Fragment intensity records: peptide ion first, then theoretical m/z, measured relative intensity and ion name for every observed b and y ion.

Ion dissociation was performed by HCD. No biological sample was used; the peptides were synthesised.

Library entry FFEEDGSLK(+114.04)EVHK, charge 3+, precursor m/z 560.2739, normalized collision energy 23
{147.113, 2%} y1
{284.172, 1%} y2
{295.144, 16%} b2
{424.187, 2%} b3
{506.283, 4%} y8(2+)
{512.283, 1%} y4
{563.796, 6%} y9(2+)
{628.318, 13%} y10(2+)
{692.839, 100%} y11(2+)
{754.421, 2%} y5
{766.373, 34%} y12(2+)

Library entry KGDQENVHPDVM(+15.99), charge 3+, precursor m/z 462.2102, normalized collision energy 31
{166.053, 52%} y1
{186.124, 3%} b2
{265.122, 6%} y2
{301.151, 5%} b3
{380.149, 1%} y3
{386.185, 1%} b7(2+)
{429.209, 6%} b4
{454.715, 20%} b8(2+)
{477.201, 2%} y4
{503.241, 1%} b9(2+)
{558.252, 5%} b5
{560.755, 100%} b10(2+)
{610.289, 17%} b11(2+)
{672.295, 6%} b6
{771.363, 15%} b7
{908.422, 13%} b8

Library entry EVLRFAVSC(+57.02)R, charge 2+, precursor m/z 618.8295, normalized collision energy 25
{175.119, 30%} y1
{229.118, 10%} b2
{342.202, 8%} b3
{422.182, 10%} y3
{498.303, 22%} b4
{504.774, 8%} y8(2+)
{521.250, 8%} y4
{554.308, 100%} y9(2+)
{592.287, 15%} y5
{645.372, 8%} b5
{739.356, 30%} y6
{815.477, 22%} b7
{902.509, 12%} b8
{1062.540, 30%} b9

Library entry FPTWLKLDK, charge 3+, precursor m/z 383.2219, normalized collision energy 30
{147.113, 45%} y1
{262.140, 45%} y2
{375.224, 64%} y3
{401.745, 23%} y6(2+)
{443.763, 8%} b7(2+)
{452.269, 63%} y7(2+)
{500.795, 100%} y8(2+)
{503.319, 55%} y4
{616.403, 83%} y5
{802.482, 94%} y6
{903.530, 91%} y7

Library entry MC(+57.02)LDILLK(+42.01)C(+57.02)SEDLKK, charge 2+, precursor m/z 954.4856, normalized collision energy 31
{147.113, 7%} y1
{275.208, 7%} y2
{292.078, 99%} b2
{388.292, 16%} y3
{405.162, 23%} b3
{503.319, 7%} y4
{520.189, 94%} b4
{632.361, 6%} y5
{633.273, 37%} b5
{719.393, 30%} y6
{746.358, 8%} b6
{808.950, 6%} y13(2+)
{879.424, 66%} y7
{1049.530, 84%} y8
{1162.614, 96%} y9
{1275.698, 100%} y10
{1388.782, 26%} y11
{1503.809, 40%} y12
{1616.893, 23%} y13

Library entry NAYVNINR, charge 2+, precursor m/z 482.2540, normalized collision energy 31
{175.119, 7%} y1
{186.087, 31%} b2
{289.162, 7%} y2
{349.151, 29%} b3
{402.246, 11%} y3
{516.289, 67%} y4
{615.357, 93%} y5
{778.421, 100%} y6
{849.458, 10%} y7

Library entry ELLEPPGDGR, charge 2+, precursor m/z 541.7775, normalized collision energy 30
{175.119, 21%} y1
{232.140, 11%} y2
{243.134, 38%} b2
{251.124, 4%} y5(2+)
{299.651, 47%} y6(2+)
{356.218, 11%} b3
{404.189, 3%} y4
{485.261, 9%} b4
{501.242, 11%} y5
{598.294, 100%} y6
{727.337, 14%} y7
{840.421, 15%} y8

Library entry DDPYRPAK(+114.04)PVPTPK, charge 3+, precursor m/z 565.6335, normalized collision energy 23
{231.061, 30%} b2
{244.166, 5%} y2
{319.697, 7%} y6(2+)
{440.766, 2%} y7(2+)
{442.266, 9%} y4
{524.811, 7%} y9(2+)
{529.257, 16%} b8(2+)
{602.862, 7%} y10(2+)
{627.317, 2%} b10(2+)
{638.387, 41%} y6
{647.278, 5%} b5
{684.393, 18%} y11(2+)
{732.920, 100%} y12(2+)

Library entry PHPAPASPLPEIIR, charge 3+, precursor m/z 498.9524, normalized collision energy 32
{175.119, 4%} y1
{235.119, 12%} b2
{250.634, 2%} b5(2+)
{288.203, 2%} y2
{314.195, 27%} y5(2+)
{329.669, 3%} b7(2+)
{378.195, 6%} b8(2+)
{401.287, 9%} y3
{403.209, 10%} b4
{419.263, 1%} y7(2+)
{500.262, 1%} b5
{530.330, 8%} y4
{571.299, 8%} b6
{627.382, 100%} y5
{658.331, 25%} b7
{740.466, 5%} y6
{837.519, 12%} y7
{868.468, 5%} b9
{924.551, 2%} y8

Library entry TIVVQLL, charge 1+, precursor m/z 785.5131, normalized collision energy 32
{132.102, 13%} y1
{215.139, 79%} b2
{245.186, 6%} y2
{314.207, 100%} b3
{373.245, 9%} y3
{413.276, 31%} b4
{472.313, 4%} y4
{541.334, 8%} b5
{654.419, 8%} b6

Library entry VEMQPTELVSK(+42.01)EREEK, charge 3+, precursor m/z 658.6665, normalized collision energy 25
{229.118, 30%} b2
{276.155, 2%} y2
{360.159, 4%} b3
{488.217, 5%} b4
{580.320, 2%} y9(2+)
{644.841, 1%} y10(2+)
{695.365, 2%} y11(2+)
{743.891, 100%} y12(2+)
{807.920, 19%} y13(2+)
{873.441, 82%} y14(2+)
{937.962, 19%} y15(2+)
{947.479, 2%} y7
{1046.548, 1%} y8
{1486.775, 1%} y12

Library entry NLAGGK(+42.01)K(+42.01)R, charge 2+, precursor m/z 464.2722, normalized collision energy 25
{175.119, 36%} y1
{228.134, 51%} b2
{345.224, 49%} y2
{350.709, 45%} y6(2+)
{356.193, 3%} b4
{583.320, 21%} b6
{700.410, 100%} y6
{753.425, 19%} b7

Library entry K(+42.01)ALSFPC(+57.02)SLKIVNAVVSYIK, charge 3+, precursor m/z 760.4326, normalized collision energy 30
{147.113, 10%} y1
{242.150, 81%} b2
{260.197, 9%} y2
{355.234, 45%} b3
{423.260, 5%} y3
{442.266, 9%} b4
{510.292, 13%} y4
{589.334, 8%} b5
{609.361, 9%} y5
{617.382, 4%} y11(2+)
{644.360, 2%} b11(2+)
{708.429, 6%} y6
{717.440, 2%} y13(2+)
{750.916, 2%} b13(2+)
{779.466, 6%} y7
{786.434, 4%} b14(2+)
{797.455, 6%} y14(2+)
{845.982, 100%} y15(2+)
{893.509, 13%} y8
{919.516, 34%} y16(2+)
{963.032, 63%} y17(2+)
{992.578, 21%} y9
{1010.550, 6%} b18(2+)
{1019.574, 97%} y18(2+)
{1055.093, 38%} y19(2+)
{1105.662, 20%} y10
{1233.757, 10%} y11
{1433.873, 2%} y13
{1593.903, 2%} y14
{1690.956, 2%} y15